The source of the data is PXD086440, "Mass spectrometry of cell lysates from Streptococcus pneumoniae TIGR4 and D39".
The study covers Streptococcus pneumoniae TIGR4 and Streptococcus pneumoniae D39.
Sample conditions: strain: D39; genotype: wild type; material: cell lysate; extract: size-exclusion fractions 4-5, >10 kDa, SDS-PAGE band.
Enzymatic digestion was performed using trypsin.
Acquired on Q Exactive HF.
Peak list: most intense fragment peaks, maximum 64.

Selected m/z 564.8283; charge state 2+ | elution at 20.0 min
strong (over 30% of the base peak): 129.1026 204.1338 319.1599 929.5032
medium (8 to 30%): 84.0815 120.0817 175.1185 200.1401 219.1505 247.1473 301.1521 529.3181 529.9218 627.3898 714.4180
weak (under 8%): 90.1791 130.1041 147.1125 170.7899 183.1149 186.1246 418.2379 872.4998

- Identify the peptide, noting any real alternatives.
  AKGSASPINKR - 0.99

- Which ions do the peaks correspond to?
  929.5032 (y9); 84.0815 (K-17 immonium); 627.3898 (y5); 200.1401 (b2); 714.4180 (y6); 175.1185 (y1); 529.3181 (y10(2+)); 183.1149 (b2-17); 872.4998 (y8)

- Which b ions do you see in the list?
  b2.

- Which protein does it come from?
  Large ribosomal subunit protein uL22 (rplV, Q04MN1, Streptococcus pneumoniae), residues 93 to 103.

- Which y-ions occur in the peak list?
  y1, y5, y6, y8, y9 and y10.

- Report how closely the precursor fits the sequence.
  Expected m/z 564.8278; deviation +0.8 ppm.